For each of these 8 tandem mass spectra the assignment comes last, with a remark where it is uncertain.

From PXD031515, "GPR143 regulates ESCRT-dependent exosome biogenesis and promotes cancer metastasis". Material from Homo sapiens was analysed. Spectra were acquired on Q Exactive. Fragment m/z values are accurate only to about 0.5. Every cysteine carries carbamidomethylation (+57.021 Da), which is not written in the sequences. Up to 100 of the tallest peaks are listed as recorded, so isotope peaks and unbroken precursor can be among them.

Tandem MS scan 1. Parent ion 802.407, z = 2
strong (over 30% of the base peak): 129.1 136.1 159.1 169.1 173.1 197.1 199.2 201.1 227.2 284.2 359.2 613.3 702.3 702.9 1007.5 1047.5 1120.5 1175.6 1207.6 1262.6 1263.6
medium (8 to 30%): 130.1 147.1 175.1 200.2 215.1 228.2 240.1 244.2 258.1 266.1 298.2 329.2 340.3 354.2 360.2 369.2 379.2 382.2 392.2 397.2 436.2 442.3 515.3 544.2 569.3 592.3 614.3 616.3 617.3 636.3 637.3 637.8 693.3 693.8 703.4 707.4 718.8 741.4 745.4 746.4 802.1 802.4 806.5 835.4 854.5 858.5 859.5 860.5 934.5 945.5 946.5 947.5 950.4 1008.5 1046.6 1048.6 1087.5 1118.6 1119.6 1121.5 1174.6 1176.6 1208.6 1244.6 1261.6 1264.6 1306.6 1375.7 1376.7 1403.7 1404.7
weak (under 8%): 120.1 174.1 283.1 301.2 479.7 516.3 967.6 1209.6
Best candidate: [Acetyl]-ALAKGLGLSLKS[Phospho]S[Phospho]R via the M+1 peak
Reliability: more likely than not
Other candidates: [Acetyl]-ALAKGLGLS[Phospho]LKSS[Phospho]R via the M+1 peak (less likely); [Acetyl]-ALAKGLGLS[Phospho]LKS[Phospho]SR via the M+1 peak (less likely); AGAS[Phospho]IRLFIAYQGR via the M+1 peak (less likely)
Taxon: Homo sapiens
Peaks accounted for for the leading candidate:
mz,ion
227.2,b2
1207.6,y11-H3PO4
1007.5,y8
199.2,a2
1120.5,y9
1208.6,y11-H3PO4 isotope
1008.5,y8 isotope
1261.6,b12
298.2,b3
745.4,y13^2+
175.1,y1
950.4,y7
636.3,b7-NH3
1121.5,y9 isotope
244.2,y2-H3PO4
1244.6,b12-NH3

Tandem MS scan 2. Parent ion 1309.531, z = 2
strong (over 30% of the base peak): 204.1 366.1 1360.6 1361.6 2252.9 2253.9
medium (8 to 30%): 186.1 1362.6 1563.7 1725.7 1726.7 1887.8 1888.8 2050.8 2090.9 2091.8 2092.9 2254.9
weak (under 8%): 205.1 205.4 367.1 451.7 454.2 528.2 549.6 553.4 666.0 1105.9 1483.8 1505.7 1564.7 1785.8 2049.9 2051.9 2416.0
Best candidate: unassigned

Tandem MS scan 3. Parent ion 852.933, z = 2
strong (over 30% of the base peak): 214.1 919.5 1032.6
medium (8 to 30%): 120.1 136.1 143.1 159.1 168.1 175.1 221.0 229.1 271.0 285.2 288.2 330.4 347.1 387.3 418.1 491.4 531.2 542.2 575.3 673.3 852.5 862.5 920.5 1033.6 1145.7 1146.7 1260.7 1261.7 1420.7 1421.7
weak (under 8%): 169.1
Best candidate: no reliable match

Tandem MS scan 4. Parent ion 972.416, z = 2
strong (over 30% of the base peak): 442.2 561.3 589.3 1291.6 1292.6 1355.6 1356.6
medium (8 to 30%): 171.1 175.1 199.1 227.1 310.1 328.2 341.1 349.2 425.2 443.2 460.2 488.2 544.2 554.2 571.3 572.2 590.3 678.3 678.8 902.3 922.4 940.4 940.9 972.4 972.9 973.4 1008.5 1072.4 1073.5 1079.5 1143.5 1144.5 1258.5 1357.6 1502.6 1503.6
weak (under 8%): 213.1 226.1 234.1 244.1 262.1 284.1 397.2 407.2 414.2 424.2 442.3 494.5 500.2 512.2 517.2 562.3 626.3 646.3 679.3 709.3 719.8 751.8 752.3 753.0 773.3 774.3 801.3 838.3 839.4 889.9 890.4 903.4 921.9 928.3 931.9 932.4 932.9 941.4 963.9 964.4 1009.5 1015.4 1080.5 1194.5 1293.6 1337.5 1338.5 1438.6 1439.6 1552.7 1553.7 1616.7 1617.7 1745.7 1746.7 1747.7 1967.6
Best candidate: [Acetyl]-RENM[Oxidation]FRVY[Phospho]GTLPS[Phospho]R
Reliability: about even
Other candidates: [Acetyl]-RENM[Oxidation]FRVYGT[Phospho]LPS[Phospho]R (less likely); [Acetyl]-RENM[Oxidation]FRVY[Phospho]GT[Phospho]LPSR (less likely)
Peaks accounted for for the leading candidate:
mz,ion
1355.6,y10
1291.6,b9
1356.6,y10 isotope
589.3,b4
442.2,b3
1292.6,b9 isotope
561.3,a4
341.1,y3-H3PO4
199.1,b1
678.3,y10^2+
328.2,b2
171.1,a1
572.2,b4-NH3
571.3,b4-H2O
425.2,b3-NH3
590.3,b4 isotope
1502.6,y11
310.1,b2-H2O
175.1,y1
1503.6,y11 isotope
751.8,y11^2+
1617.7,y12 isotope
244.1,y2-H3PO4
1616.7,y12
414.2,a3
1337.5,y10-H2O
1745.7,y13
424.2,b3-H2O
646.3,b9^2+
1746.7,y13 isotope

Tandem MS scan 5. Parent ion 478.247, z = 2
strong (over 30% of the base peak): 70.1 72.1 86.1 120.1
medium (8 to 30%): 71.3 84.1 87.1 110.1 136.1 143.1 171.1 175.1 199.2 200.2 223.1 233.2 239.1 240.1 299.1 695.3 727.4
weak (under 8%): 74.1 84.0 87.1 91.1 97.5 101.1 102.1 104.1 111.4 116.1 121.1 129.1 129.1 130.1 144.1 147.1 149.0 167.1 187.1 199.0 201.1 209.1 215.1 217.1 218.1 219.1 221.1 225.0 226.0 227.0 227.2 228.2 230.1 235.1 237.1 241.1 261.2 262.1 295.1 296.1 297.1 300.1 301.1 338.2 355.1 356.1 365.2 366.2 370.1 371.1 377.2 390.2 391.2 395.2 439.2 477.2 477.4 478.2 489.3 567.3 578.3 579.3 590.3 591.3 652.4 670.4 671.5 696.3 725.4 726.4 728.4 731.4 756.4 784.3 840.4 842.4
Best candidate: AT[Phospho]ILSKDK
Reliability: highly likely
Other candidates: ATILS[Phospho]KDK (less likely)
Bonds covered: 4 of 7
Residues the ladder does not order: A1-I3, K6-D7
Peaks accounted for for the leading candidate:
mz,ion
86.1,imm L/I
239.1,y4^2+
299.1,b6-H3PO4^2+
147.1,y1
235.1,b2-H2O
590.3,y5
225.0,a2
390.2,y3
338.2,a3

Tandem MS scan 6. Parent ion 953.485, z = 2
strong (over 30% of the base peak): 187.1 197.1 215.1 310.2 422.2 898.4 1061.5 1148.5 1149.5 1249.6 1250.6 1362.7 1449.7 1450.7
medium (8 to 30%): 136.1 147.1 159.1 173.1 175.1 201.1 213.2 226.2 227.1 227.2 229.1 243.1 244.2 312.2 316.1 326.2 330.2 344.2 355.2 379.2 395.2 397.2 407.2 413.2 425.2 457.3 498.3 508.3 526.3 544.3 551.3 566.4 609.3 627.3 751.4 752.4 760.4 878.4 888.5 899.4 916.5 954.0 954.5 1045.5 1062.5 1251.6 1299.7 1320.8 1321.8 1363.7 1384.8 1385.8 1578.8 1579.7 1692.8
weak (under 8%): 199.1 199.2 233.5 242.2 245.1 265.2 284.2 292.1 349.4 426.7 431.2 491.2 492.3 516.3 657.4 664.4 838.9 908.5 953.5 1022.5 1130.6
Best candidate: [Acetyl]-IAT[Phospho]QKT[Phospho]YGLALAKLGR
Reliability: more likely than not
Other candidates: [Acetyl]-IAT[Phospho]QKTY[Phospho]GLALAKLGR (less likely); [Acetyl]-IATQKT[Phospho]Y[Phospho]GLALAKLGR (less likely)
Taxon: Homo sapiens
Peaks accounted for for the leading candidate:
mz,ion
1249.6,b10
215.1,y2-NH3
1250.6,b10 isotope
310.2,b3-H3PO4
898.4,y9
1061.5,y10
1362.7,b11
136.1,imm Y
1363.7,b11 isotope
526.3,y5-H2O
544.3,y5
508.3,a4
899.4,y9 isotope
175.1,y1
227.2,b2
1062.5,y10 isotope
566.4,b5-H3PO4
664.4,b5
199.2,a2
657.4,y6

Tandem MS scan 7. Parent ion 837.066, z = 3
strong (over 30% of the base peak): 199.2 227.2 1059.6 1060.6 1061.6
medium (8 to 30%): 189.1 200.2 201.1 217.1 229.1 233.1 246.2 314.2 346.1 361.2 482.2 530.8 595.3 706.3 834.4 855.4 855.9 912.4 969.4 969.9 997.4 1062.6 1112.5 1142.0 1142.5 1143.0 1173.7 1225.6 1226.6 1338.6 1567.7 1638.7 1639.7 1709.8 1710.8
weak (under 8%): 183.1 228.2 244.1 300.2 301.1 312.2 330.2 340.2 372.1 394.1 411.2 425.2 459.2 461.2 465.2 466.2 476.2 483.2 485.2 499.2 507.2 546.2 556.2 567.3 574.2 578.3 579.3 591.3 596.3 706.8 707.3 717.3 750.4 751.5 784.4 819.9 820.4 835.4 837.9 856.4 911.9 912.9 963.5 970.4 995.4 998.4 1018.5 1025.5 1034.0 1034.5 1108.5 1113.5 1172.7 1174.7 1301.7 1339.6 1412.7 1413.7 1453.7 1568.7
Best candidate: unidentified

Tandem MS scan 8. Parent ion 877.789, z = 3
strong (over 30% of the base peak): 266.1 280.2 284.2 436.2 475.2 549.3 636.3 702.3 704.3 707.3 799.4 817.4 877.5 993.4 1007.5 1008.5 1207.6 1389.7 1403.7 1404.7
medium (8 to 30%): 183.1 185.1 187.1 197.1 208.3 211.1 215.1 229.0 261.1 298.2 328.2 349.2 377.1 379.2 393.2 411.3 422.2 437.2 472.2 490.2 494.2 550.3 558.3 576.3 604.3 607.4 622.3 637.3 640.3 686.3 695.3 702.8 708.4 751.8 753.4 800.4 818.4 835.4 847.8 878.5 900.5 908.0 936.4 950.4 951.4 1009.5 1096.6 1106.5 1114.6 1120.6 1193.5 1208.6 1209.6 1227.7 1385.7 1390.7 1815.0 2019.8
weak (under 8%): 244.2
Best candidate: unknown